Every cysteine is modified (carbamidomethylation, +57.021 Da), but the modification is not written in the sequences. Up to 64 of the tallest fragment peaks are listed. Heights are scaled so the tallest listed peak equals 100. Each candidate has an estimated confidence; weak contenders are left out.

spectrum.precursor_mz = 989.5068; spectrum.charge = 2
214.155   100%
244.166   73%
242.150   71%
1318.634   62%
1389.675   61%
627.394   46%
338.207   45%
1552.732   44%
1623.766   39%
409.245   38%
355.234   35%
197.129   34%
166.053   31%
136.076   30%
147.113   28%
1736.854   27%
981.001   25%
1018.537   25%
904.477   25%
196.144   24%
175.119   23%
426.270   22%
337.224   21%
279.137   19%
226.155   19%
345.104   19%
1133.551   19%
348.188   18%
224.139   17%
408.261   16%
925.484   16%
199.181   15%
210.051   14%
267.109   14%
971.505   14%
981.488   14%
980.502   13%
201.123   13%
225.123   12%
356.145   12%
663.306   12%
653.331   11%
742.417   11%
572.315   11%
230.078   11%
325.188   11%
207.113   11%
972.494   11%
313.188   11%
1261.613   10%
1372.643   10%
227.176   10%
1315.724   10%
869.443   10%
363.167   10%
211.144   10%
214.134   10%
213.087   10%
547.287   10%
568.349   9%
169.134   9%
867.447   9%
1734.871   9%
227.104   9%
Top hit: QILAYAGQDFEDNRIPK
How sure: 0.99
PTMs: none
Theoretical neutral mass: 1976.9956 Da
Precursor error: +1.7 ppm
Matched intensity: 71%
Cleavages seen: 13 of 16
Protein match: Probable glutathione S-transferase 7 (gst-7, P91253)
Position in protein: 20-36
Taxon: Caenorhabditis elegans
Observed mass: 1976.999 Da
Peak assignments: 136.076 is imm Y | 147.113 is y(1) | 199.181 is int IL-CO | 211.144 is int IP | 214.155 is a(2) | 224.139 is b(2)-H2O | 225.123 is b(2)-NH3 | 226.155 is y(2)-H2O | 227.176 is int IL | 230.078 is int DN | 242.150 is b(2) | 244.166 is y(2) | 337.224 is b(3)-H2O | 338.207 is b(3)-NH3 | 348.188 is int LAY | 355.234 is b(3) | 363.167 is int AYAG | 408.261 is b(4)-H2O | 409.245 is b(4)-NH3 | 426.270 is b(4) | 572.315 is b(5)-NH3 | 627.394 is y(5) | 742.417 is y(6) | 925.484 is y(16)++ | 980.502 is precursor-H2O++ | 981.001 is precursor-NH3++ | 1018.537 is y(8) | 1133.551 is y(9) | 1261.613 is y(10) | 1318.634 is y(11) | 1372.643 is y(12)-NH3 | 1389.675 is y(12) | 1552.732 is y(13) | 1623.766 is y(14) | 1736.854 is y(15)

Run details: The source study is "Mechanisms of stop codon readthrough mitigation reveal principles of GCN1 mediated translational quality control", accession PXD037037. The study's record names Caenorhabditis elegans and Homo sapiens. Digested with trypsin. Spectra were acquired by HCD fragmentation; the instrument was Q Exactive HF.